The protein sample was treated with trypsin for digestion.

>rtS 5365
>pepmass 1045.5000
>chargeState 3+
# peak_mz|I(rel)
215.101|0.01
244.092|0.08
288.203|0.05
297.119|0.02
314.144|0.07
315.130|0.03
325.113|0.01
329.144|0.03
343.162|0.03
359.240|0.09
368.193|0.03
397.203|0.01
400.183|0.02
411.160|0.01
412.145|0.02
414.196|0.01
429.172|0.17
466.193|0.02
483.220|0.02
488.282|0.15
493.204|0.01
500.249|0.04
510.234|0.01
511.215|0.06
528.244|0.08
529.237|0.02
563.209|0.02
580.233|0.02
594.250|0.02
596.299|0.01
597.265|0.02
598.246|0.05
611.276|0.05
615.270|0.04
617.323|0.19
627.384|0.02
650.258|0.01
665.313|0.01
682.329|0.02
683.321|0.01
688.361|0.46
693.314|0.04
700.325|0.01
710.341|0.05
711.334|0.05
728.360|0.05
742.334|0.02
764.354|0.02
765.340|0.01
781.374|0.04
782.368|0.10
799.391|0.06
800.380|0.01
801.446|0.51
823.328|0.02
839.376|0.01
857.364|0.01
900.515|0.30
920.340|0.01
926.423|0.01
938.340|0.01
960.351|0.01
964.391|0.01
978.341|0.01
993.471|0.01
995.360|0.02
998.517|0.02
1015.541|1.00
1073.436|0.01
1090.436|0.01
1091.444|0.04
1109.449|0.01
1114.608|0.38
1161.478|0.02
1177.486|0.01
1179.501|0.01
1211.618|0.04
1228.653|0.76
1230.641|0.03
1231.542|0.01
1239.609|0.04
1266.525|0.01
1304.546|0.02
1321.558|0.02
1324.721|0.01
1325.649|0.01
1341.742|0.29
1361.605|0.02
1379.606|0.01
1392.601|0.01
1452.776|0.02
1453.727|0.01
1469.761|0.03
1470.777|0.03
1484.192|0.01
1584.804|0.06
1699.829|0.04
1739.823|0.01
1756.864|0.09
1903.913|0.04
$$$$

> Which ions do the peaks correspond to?
288.203: y2 +IR
359.240: y3 +A
488.282: y4 +E
617.323: y5 +E
688.361: y6 +A
801.446: y7 +L
900.515: y8 +V
1015.541: y9 +D
1114.608: y10 +V
1228.653: y11 +N
1341.742: y12 +L
1584.804: y14 +DQ
1699.829: y15 +D
1756.864: y16 +G
1903.913: y17 +F
314.144: b3 +NAQ
429.172: b4 +D
528.244: b5 +V
615.270: b6 +S
728.360: b7 +L
799.391: b8 +A
1231.542: b13
998.517: y9-NH3
1211.618: y11-NH3
1324.721: y12-NH3
1452.776: y13-NH3
1739.823: y16-NH3
297.119: b3-NH3
411.160: b4-H2O
412.145: b4-NH3
510.234: b5-H2O
511.215: b5-NH3
597.265: b6-H2O
598.246: b6-NH3
710.341: b7-H2O
711.334: b7-NH3
781.374: b8-H2O
782.368: b8-NH3
839.376: b9-NH3
926.423: b10-NH3
1361.605: b14-NH3
500.249: a5
215.101: DV internal
244.092: QD internal
315.130: AQD internal
329.144: NVD internal
343.162: QDV internal
414.196: AQDV internal

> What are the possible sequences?
NAQDVSLAGSSNSFGDDQLNVDVLAEEAIR
Confidence in the match: 99%
Alternatives: none

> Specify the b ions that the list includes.
b3, b4, b5, b6, b7, b8 and b13.

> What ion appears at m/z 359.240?
The signal at m/z 359.240 corresponds to y3, namely the last 3 residues (AIR), charge 1+.

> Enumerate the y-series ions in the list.
y2, y3, y4, y5, y6, y7, y8, y9, y10, y11, y12, y14, y15, y16 and y17.